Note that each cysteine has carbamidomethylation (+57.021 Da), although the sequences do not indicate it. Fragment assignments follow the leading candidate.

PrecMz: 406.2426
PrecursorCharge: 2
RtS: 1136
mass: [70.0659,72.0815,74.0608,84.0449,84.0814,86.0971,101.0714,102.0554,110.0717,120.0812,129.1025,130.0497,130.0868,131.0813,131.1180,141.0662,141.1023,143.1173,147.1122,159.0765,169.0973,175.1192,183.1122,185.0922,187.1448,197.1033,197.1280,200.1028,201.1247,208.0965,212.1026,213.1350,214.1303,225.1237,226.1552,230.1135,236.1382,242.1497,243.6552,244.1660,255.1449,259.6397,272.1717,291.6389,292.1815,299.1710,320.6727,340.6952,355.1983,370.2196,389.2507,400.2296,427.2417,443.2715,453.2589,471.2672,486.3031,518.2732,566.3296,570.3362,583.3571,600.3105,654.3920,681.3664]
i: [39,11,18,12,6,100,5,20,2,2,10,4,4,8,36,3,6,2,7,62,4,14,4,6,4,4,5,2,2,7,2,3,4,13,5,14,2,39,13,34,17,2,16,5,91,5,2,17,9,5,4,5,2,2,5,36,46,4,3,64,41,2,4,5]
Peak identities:
70.0659: imm(P)
72.0815: imm(V)
84.0449: imm(Q-NH3)
86.0971: imm(L/I)
101.0714: imm(Q)
175.1192: y1
225.1237: b2-NH3
236.1382: y4++
242.1497: b2
255.1449: y2-NH3
272.1717: y2
299.1710: int. QVA
400.2296: y3
453.2589: y4-H2O
471.2672: y4
570.3362: y5
681.3664: y6-NH3
Interpretation: LQVAQPR
Confidence: very high, 99%
Molecular formula: C35H62N12O10; Theoretical neutral mass: 810.4712 Da; Precursor mass error: -0.7 ppm; Cleavages seen: 5 of 6; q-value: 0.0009; Protein: MOSC domain-containing protein (FRAAL3663, Q0RJK6); Taxon: Frankia alni; Order taken from the database: L1-Q2
Probable second peptide in the scan: TGAPPLTR (2+), giving b2 159.0765, b3 230.1135, y3 389.2507, y4 486.3031, y5 583.3571, y6 654.3920

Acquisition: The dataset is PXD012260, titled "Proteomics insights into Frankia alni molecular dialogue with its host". The analysed material came from Frankia alni ACN14a. Proteins were digested with trypsin. The peptides were measured on Q Exactive.